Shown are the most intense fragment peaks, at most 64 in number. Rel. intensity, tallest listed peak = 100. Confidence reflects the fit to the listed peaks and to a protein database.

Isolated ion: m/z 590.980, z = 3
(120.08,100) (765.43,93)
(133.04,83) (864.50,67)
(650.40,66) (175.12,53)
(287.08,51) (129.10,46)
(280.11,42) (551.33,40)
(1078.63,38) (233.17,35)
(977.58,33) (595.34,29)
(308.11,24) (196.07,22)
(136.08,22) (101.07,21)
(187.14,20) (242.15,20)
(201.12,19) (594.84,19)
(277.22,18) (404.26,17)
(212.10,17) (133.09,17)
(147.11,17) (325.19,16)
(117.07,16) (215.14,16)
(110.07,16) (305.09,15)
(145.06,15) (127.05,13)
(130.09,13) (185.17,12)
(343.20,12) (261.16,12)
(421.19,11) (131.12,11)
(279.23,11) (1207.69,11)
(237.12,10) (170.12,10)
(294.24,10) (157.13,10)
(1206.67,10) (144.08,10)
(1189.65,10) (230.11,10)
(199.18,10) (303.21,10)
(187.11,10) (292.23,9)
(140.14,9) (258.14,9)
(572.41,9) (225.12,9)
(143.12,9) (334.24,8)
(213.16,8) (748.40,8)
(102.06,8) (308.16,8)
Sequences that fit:
1) GSC[+57.0215]FIQTLVDVFTKR - high, 99%
Elemental formula: C79H127N21O23S | Backbone bonds with an ion: 11 of 14 | Protein: Caspase-14 (CASP14, P31944) | Taxon: Homo sapiens | Measured neutral mass: 1769.918 Da | Residues the ladder does not order: G1-S2, F4-Q6
Assigned peaks: F immonium at 120.08 | y(6)+ at 765.43 | C(cam) immonium at 133.04 | y(7)+ at 864.50 | y(5)+ at 650.40 | y(1)+ at 175.12 | b(3)-H2O+ at 287.08 | int(C[+57.0215]F-CO) at 280.11 | y(4)+ at 551.33 | y(9)+ at 1078.63 | int(FI-CO) at 233.17 | y(8)+ at 977.58 | y(10)-NH3++ at 595.34 | int(C[+57.0215]F) at 308.11 | Q immonium at 101.07 | int(TL-CO) at 187.14 | int(IQ) at 242.15 | y(10)-H2O++ at 594.84 | y(3)+ at 404.26 | int(QT-H2O) at 212.10 | int(IQT-H2O) at 325.19 | a(2)+ at 117.07 | int(TL) at 215.14 | b(3)+ at 305.09 | b(2)+ at 145.06 | b(2)-H2O+ at 127.05 | int(LV-CO) at 185.17 | int(IQT) at 343.20 | int(FI) at 261.16 | int(C[+57.0215]FI) at 421.19 | int(QT) at 230.11 | y(2)+ at 303.21 | int(LV) at 213.16 | y(6)-NH3+ at 748.40

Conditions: The sample material stems from Homo sapiens. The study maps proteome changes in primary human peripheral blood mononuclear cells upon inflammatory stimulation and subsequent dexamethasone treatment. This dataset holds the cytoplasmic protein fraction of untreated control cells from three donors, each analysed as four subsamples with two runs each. The peptides result from digestion with trypsin. Fragmentation used: HCD.